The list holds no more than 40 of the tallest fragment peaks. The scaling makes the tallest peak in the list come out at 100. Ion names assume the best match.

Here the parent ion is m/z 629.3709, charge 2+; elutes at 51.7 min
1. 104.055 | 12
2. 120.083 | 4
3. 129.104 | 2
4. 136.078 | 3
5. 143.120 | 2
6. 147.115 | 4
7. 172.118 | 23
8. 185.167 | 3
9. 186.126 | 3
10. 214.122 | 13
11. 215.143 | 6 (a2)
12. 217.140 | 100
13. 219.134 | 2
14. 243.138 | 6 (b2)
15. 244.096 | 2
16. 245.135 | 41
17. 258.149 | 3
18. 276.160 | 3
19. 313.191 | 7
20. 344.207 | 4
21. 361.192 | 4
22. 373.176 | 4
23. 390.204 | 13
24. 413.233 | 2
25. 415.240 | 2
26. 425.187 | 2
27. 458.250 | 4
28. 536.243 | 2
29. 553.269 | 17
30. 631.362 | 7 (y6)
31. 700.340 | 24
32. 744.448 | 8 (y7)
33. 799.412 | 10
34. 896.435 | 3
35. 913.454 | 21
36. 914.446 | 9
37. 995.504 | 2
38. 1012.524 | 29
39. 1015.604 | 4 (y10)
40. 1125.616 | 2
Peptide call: LETGIISAALNR - probable, 90%
Modifications: none | Molecular formula: C54H96N16O18 | Precursor mass error: +14.6 ppm | Bonds covered: 3 of 11 | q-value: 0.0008 | From protein: Small ribosomal subunit biogenesis GTPase RsgA (rsgA, A0A1D2LHF2) | Organism: Brochothrix thermosphacta

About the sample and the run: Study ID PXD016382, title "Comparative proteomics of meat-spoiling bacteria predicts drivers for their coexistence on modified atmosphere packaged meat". Sample conditions: material: bacterial cells; medium: meat simulation medium; time: exponential growth phase. Protease used: trypsin. The peptide ions were fragmented by HCD; the mass spectrometer was Q Exactive HF-X.